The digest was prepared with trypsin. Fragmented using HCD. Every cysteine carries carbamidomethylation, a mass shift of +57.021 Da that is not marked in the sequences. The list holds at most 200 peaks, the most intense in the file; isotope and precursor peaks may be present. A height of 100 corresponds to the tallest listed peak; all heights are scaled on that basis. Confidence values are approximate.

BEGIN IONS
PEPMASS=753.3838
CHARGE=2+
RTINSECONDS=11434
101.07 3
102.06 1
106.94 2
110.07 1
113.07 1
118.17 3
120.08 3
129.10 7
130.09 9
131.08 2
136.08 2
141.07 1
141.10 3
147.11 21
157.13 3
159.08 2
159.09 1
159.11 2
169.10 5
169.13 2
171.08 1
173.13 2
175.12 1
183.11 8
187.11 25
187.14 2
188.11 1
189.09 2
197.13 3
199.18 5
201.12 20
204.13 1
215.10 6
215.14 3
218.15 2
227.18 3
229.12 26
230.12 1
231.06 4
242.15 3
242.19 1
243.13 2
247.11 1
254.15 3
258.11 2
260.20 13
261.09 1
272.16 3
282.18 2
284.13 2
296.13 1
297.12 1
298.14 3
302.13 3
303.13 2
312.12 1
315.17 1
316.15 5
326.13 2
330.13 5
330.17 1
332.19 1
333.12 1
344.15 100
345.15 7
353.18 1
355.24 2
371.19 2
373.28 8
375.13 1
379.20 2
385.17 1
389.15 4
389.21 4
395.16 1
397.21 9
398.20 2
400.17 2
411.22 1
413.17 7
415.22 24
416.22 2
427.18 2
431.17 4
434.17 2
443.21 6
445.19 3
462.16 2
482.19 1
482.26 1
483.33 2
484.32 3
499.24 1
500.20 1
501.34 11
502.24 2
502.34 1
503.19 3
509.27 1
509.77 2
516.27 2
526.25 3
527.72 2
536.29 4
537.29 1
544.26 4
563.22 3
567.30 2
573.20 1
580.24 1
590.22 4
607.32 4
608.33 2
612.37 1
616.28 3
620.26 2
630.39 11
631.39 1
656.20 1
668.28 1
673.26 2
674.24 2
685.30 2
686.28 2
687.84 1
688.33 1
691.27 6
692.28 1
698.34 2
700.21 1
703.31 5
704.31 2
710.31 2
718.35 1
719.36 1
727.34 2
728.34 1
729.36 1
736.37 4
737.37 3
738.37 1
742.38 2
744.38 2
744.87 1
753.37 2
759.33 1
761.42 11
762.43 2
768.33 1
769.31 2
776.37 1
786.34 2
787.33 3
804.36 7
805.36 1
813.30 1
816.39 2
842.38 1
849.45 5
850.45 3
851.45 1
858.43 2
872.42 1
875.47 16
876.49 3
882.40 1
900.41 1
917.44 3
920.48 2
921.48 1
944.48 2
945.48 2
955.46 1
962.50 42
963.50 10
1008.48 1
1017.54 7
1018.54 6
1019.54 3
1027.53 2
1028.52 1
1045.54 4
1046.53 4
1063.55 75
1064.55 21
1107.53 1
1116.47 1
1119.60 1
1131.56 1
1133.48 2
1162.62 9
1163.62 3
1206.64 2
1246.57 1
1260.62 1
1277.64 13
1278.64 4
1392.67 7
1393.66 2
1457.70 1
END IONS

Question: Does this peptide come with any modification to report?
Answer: No, none.

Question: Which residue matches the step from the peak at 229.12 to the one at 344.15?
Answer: That is a gap of 115.03, so it matches aspartate (D) (residue mass 115.03).

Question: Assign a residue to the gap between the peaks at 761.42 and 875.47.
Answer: The gap equals 114.05 and corresponds to asparagine (N), which has a residue mass of 114.04.

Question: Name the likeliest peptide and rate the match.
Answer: LDDVTSNMEQIIK
Probability: 0.99

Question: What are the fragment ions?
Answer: b3 (344.15), y9 (1063.55), y8 (962.50), b2 (229.12), int. DV-CO (187.11), a4 (415.22), y1 (147.11), y9 isotope (1064.55), a2 (201.12), y7 (875.47), y2 (260.20), y11 (1277.64), y6 (761.42), y4 (501.34), y5 (630.39), y8 isotope (963.50), y10 (1162.62), y1-NH3 (130.09), y3 (373.28), y1-H2O (129.10), b3 isotope (345.15), y12 (1392.67), b4 (443.21), int. DV (215.10), int. DDV (330.13), a3 (316.15), int. II-CO (199.18), y9-NH3 (1046.53), int. DD (231.06), int. MEQ (389.15), y11 isotope (1278.64), int. DDVT (431.17), y9-H2O (1045.54), b5 (544.26), int. QI (242.15), y4-NH3 (484.32), int. II (227.18), y10 isotope (1163.62), int. NMEQ (503.19), b5-H2O (526.25), Q immonium (101.07), int. MEQI (502.24), int. EQI (371.19), b3-H2O (326.13), y4-H2O (483.33), a4 isotope (416.22), b10 (1133.48), y6 isotope (762.43), int. TSN (303.13), int. TSNM (434.17), int. EQ (258.11), parent-H2O++ (744.38), int. TS (189.09), int. QII (355.24), y8-H2O (944.48), y5 isotope (631.39), y2-H2O (242.19), int. TS-H2O (171.08), y5-H2O (612.37), y12-H2O++ (687.84), b11 (1246.57), parent-NH3++ (744.87), E immonium (102.06), int. NME (375.13), int. SNM (333.12), b2 isotope (230.12), y12-NH3++ (688.33), int. EQI-H2O (353.18), y11-NH3 (1260.62), y4 isotope (502.34), int. DV-CO isotope (188.11), int. ME (261.09)

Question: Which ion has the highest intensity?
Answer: What appears at m/z 344.15 is b3, namely the first 3 residues (LDD), charge 1+.

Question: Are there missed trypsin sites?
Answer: No, none.

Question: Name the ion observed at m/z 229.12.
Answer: m/z 229.12 corresponds to b2, i.e. the first 2 residues (LD), charge 1+.